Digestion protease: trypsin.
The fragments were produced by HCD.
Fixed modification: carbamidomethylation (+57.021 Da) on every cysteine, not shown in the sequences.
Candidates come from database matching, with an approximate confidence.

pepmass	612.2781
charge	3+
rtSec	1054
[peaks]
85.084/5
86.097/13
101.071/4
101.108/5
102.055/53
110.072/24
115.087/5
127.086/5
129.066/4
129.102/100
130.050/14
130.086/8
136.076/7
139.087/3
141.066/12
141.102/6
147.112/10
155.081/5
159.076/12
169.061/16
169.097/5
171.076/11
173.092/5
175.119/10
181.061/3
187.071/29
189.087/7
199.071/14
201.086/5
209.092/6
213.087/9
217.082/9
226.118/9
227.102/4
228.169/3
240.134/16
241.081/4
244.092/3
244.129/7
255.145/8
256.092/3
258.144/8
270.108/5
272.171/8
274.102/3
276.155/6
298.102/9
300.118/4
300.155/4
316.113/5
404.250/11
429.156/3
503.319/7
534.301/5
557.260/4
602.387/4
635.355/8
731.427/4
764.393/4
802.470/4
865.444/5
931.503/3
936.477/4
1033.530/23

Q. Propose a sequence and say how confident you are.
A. EGESEGEGEEAEVVKEK
Estimated confidence: secure

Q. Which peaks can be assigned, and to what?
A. 147.11 -> y1+, 276.16 -> y2+, 404.25 -> y3+, 503.32 -> y4+, 602.39 -> y5+, 731.43 -> y6+, 802.47 -> y7+, 931.50 -> y8+, 187.07 -> b2+, 316.11 -> b3+, 129.10 -> y1-H2O+, 130.09 -> y1-NH3+, 258.14 -> y2-H2O+, 169.06 -> b2-H2O+, 298.10 -> b3-H2O+, 102.06 -> a1+, 159.08 -> a2+, 244.09 -> int GEG, 256.09 -> int GES-H2O, 274.10 -> int GES, 300.16 -> int AEV, 101.11 -> imm. K